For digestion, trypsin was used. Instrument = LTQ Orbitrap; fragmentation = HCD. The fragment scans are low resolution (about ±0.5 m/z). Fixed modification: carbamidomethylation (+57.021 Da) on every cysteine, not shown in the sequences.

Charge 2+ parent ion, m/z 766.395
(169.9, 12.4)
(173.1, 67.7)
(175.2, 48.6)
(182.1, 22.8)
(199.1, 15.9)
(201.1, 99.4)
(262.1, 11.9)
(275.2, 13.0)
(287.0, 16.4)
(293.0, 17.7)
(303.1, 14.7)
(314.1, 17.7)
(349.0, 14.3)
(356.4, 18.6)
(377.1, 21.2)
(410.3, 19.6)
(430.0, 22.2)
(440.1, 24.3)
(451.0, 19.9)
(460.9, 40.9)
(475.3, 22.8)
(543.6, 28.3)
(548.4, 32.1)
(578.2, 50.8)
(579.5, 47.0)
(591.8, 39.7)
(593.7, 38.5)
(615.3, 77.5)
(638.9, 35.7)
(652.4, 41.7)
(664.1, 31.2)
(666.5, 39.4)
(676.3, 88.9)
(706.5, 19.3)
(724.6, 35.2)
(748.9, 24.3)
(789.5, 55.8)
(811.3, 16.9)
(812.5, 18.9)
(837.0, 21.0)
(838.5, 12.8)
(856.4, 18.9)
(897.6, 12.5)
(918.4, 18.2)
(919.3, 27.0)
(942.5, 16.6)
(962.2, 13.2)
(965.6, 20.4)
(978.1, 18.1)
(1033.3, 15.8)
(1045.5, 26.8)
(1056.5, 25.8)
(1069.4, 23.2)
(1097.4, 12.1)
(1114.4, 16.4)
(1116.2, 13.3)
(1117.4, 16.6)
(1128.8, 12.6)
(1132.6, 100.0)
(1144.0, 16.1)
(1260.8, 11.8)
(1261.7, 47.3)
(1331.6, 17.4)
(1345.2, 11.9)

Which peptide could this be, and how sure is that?
TVAQSQQIQSSAQR
Match confidence: 99%

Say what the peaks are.
173.1 a2; 175.2 y1; 201.1 b2; 303.1 y2; 548.4 y5; 615.3 b6; 666.5 y12 2+; 676.3 y6; 789.5 y7; 838.5 b8-H2O; 856.4 b8; 1045.5 y9; 1132.6 y10; 1331.6 y12

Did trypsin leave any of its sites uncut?
No missed sites.

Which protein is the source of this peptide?
Replication factor C subunit 3 (rfc3, Q8AW06), residues 114 to 127.

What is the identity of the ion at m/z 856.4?
What appears at m/z 856.4 is b8, namely the first 8 residues (TVAQSQQI), charge 1+.

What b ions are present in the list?
b2, b6 and b8.